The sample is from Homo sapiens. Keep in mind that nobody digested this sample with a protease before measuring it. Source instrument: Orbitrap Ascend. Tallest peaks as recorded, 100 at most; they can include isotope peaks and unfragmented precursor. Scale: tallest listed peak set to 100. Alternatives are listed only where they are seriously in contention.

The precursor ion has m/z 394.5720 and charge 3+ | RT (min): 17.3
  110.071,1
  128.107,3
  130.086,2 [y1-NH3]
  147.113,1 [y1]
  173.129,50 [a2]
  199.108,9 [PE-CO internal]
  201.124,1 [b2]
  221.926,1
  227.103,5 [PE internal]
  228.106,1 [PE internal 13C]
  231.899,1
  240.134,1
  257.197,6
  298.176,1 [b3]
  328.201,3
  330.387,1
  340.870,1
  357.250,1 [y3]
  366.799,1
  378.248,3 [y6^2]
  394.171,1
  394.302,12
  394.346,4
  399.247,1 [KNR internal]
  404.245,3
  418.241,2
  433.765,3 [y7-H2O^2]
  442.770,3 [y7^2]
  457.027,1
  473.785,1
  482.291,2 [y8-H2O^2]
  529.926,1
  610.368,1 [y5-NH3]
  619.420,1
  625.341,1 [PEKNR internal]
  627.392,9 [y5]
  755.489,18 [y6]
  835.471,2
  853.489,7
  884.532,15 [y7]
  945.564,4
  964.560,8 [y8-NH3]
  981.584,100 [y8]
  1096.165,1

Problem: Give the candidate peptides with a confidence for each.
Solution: SIPEKNRPLK
Conf.: confident, 99%

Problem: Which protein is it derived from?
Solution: Dihydrofolate reductase (DHFR, P00374), residues 60 to 69 (shared; other genes: 1).

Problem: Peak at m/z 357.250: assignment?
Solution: m/z: 357.250 | Ion: y3 | Description: the last 3 residues (PLK), charge 1+

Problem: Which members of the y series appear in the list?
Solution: y1, y3, y5, y6, y7 and y8.